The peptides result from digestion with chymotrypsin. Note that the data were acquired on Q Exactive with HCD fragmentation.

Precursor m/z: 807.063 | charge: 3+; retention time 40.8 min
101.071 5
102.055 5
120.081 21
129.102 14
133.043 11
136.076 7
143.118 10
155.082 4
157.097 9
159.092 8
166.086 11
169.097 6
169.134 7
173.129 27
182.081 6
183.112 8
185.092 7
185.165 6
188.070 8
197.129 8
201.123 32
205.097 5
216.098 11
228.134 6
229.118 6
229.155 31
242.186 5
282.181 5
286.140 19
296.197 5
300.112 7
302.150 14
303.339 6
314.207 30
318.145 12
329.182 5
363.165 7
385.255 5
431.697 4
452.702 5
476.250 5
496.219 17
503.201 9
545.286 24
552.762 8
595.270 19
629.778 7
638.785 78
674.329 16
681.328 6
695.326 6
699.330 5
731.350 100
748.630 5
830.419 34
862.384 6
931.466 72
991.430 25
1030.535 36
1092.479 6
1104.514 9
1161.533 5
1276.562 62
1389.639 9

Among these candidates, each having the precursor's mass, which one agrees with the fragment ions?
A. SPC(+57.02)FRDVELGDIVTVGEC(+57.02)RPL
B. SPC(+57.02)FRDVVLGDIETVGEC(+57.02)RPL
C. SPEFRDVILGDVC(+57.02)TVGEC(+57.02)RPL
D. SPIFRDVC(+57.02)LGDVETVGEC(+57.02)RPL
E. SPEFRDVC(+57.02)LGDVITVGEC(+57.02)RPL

A, peptide SPC(+57.02)FRDVELGDIVTVGEC(+57.02)RPL.

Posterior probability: 0.99
Annotated peaks: 229.16 y(2)+, 385.26 y(3)+, 545.29 y(4)+, 674.33 y(5)+, 731.35 y(6)+, 830.42 y(7)+, 931.47 y(8)+, 1030.54 y(9)+, 185.09 b(2)+, 862.38 b(7)+, 431.70 b(7)++, 991.43 b(8)+, 496.22 b(8)++, 1104.51 b(9)+, 552.76 b(9)++, 1161.53 b(10)+, 1276.56 b(11)+, 638.79 b(11)++, 1389.64 b(12)+, 695.33 b(12)++, 629.78 b(11)-H2O++, 157.10 a(2)+, 173.13 VT-CO internal, 183.11 VT-H2O internal, 201.12 VT internal, 229.12 VE internal, 286.14 LGD internal, 296.20 IVT-H2O internal, 314.21 IVT internal, 503.20 GEC(+57.02)R internal, 102.06 immonium E, 120.08 immonium F, 133.04 immonium C(cam)